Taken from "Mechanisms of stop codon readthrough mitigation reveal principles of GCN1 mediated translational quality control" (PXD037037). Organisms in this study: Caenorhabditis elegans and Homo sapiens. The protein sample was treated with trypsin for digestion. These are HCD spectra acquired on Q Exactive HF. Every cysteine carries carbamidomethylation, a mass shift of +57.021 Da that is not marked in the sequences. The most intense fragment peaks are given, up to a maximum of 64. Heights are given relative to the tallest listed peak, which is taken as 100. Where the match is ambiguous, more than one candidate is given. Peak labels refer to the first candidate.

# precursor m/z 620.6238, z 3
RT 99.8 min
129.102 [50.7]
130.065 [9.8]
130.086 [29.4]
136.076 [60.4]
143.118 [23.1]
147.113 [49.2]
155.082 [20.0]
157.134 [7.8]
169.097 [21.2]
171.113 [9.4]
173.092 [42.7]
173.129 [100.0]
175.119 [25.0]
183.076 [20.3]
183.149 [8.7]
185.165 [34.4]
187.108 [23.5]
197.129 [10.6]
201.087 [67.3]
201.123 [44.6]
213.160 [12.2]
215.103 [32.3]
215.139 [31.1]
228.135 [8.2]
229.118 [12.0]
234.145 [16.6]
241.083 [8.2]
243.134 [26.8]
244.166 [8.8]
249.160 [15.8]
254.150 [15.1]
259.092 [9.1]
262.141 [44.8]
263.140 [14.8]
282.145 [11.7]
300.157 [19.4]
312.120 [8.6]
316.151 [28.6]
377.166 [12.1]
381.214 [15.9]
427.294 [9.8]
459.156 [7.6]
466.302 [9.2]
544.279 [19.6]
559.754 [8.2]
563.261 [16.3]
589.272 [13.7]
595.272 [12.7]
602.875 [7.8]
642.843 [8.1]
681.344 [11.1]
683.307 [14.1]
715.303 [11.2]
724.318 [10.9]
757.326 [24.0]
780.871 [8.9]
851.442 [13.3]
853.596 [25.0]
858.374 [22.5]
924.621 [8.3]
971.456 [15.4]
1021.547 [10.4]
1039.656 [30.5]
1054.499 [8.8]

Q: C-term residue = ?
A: Lysine, symbol K.

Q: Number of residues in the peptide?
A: 16 residues.

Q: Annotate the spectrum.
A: {"129.102": "y1-H2O", "130.086": "y1-NH3", "147.113": "y1", "173.092": "a2", "183.076": "b2-H2O", "201.087": "b2", "262.141": "y2", "282.145": "b3-H2O", "300.157": "b3", "377.166": "y3", "559.754": "y9++", "595.272": "y10++", "715.303": "y12-H2O++", "724.318": "y12++", "757.326": "y6", "858.374": "y7", "971.456": "y8", "1054.499": "y9-CH4SO"}

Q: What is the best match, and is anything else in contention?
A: EAVIEEAM(ox)LTHGWDDK [0.99]